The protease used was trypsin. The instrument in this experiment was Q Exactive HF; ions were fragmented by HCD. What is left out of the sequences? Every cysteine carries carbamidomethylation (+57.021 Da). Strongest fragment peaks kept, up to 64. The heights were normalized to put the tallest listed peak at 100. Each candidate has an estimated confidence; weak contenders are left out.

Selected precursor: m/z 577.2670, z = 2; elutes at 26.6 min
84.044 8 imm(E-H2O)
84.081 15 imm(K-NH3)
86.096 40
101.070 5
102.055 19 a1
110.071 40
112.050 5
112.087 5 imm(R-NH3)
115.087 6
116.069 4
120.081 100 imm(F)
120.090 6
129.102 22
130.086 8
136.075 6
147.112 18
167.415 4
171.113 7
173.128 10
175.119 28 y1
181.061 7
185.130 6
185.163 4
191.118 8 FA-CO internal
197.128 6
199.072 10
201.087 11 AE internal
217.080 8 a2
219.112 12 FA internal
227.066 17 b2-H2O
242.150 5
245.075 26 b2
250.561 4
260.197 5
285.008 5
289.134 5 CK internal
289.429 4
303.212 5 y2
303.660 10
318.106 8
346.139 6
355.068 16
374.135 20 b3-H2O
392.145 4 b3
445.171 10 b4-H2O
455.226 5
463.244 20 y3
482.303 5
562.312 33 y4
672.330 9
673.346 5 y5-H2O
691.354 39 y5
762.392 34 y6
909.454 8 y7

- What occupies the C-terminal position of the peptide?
  Arginine, R.

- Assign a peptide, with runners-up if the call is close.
  EDFAEVCKR
Confidence: 99%
Other candidates: none

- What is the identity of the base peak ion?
  At m/z 120.081 the ion is imm(F), which denotes the immonium ion of phenylalanine.